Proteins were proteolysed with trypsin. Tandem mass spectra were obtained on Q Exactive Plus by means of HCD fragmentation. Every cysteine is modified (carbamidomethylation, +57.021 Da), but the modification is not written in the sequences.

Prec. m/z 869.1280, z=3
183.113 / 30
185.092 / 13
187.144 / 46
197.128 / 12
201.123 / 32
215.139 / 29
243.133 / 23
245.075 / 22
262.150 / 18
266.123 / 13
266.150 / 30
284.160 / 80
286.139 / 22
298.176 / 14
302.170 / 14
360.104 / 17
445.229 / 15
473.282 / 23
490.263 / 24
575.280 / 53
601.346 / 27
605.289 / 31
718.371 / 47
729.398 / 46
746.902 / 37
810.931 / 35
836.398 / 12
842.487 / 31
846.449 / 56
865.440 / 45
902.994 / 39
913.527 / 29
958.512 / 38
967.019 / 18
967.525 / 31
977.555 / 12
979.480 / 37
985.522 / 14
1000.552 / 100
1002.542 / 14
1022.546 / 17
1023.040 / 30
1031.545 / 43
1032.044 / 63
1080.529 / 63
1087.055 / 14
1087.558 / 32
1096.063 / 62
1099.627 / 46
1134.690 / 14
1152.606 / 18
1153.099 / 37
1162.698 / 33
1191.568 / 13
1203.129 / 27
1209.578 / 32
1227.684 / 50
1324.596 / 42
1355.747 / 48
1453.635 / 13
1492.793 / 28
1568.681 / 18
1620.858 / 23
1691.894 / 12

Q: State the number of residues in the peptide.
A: Residue count: 25.

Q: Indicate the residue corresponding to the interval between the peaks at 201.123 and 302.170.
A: Gap 101.047: threonine (T), residue mass 101.048.

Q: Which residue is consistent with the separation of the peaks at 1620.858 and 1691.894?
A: The step is 71.036; alanine (A) has residue mass 71.037 and matches it.

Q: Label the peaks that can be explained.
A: [(473.282, "y_5"), (601.346, "y_6"), (729.398, "y_7"), (842.487, "y_8"), (913.527, "y_9"), (1000.552, "y_10"), (1099.627, "y_11"), (1227.684, "y_12"), (1355.747, "y_13"), (1492.793, "y_14"), (746.902, "y_14(2+)"), (1620.858, "y_16"), (810.931, "y_16(2+)"), (1691.894, "y_17"), (846.449, "y_17(2+)"), (902.994, "y_18(2+)"), (967.019, "y_19(2+)"), (1031.545, "y_20(2+)"), (1096.063, "y_21(2+)"), (1152.606, "y_22(2+)"), (1203.129, "y_23(2+)"), (201.123, "b_2"), (302.170, "b_3"), (985.522, "b_9"), (958.512, "y_19-NH3(2+)"), (1022.546, "y_20-H2O(2+)"), (1023.040, "y_20-NH3(2+)"), (1087.558, "y_21-NH3(2+)"), (183.113, "b_2-H2O"), (284.160, "b_3-H2O"), (1087.055, "b_21-NH3(2+)"), (187.144, "internal TL-CO"), (197.128, "internal TL-H2O"), (215.139, "internal TL"), (243.133, "internal LE"), (266.123, "internal HQ"), (445.229, "internal TTLE"), (967.525, "y_19(2+)+i"), (1032.044, "y_20(2+)+i"), (1153.099, "y_22(2+)+i")]

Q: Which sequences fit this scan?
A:
1) VTTLEEQLAGAHQQVSALQQGAGIR	secure
Probable second peptide in the scan: GLDEDETNFLDEVSR/2 at m/z 869.89, with y_2 262.150, b_3 286.139, y_4 490.263, y_5 605.289, y_6 718.371, y_7 865.440, y_8 979.480, y_9 1080.529, y_10 1209.578, y_11 1324.596, y_12 1453.635, y_13 1568.681